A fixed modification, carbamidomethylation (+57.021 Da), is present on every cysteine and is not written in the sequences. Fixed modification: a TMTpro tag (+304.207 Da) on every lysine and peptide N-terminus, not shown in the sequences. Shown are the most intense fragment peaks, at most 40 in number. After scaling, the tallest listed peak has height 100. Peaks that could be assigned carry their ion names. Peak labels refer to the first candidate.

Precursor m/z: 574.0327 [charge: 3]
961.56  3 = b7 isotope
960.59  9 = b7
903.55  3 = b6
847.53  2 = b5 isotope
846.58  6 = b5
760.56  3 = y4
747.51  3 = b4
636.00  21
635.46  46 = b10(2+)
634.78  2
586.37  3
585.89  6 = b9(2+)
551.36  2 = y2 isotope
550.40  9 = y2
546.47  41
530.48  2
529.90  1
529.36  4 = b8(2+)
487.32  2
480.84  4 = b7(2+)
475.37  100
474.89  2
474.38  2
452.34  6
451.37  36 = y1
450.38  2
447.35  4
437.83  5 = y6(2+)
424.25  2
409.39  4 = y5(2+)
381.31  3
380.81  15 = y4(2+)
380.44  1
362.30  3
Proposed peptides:
1. ESLIVGGPLVK (99%)
Modifications: only the fixed ones | Elemental formula: C67[13C]14H140N14[15N]4O21 | Calculated mass: 1719.0792 Da | Bonds covered: 7 of 10 | Organism: Streptomyces formicae | Measured neutral mass: 1719.076 Da

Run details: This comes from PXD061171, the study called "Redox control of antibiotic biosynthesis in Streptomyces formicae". The biological source of the sample is Streptomyces formicae. Sample conditions: material: whole-cell biomass; medium: SFM agar; time: 5 days growth. Cleaved with trypsin. Mass spectrometer Orbitrap Eclipse, fragmentation CID. Fragment masses are of low resolution, good to about 0.5 m/z.